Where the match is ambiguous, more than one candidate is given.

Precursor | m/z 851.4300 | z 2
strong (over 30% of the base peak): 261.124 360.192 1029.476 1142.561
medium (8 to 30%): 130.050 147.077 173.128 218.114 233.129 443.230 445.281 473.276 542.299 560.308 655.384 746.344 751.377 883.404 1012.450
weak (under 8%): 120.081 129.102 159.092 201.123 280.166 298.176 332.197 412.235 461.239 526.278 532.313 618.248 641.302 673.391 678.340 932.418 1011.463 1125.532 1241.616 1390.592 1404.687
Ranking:
  SLPYVLPWKNN(+0.98)GNAQ (70%)
  SLPYVLPWKNNGN(+0.98)AQ (10%)
  SLPYVLPWKN(+0.98)NGNAQ (10%)
Observed mass: 1700.845 Da
Interpreted peaks (top candidate):
ion	m/z
y1-NH3	130.050
y1	147.077
Imm-W	159.092
a2	173.128
b2	201.123
y2	218.114
internal-PY-CO	233.129
internal-PY	261.124
b3-H2O	280.166
b3	298.176
internal-PYV	360.192
internal-PWK	412.235
b4-H2O	443.230
b4	461.239
internal-LPYV	473.276
internal-PWKN	526.278
a5	532.313
b5-H2O	542.299
b5	560.308
y6	618.248
internal-PWKNN(+0.98)	641.302
b6-H2O	655.384
b6	673.391
y7	746.344
y13^2	751.377
y8	932.418
y9-NH3	1012.450
y9	1029.476
y10-NH3	1125.532
y10	1142.561
y12	1404.687

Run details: Taxonomy: Homo sapiens. Recorded for this sample: strain: K562; material: cytoplasmic fraction; extract: total protein; method: nanoLC-MS/MS Q Exactive Plus, data-dependent; fraction: unfractionated. Acquired with HCD fragmentation.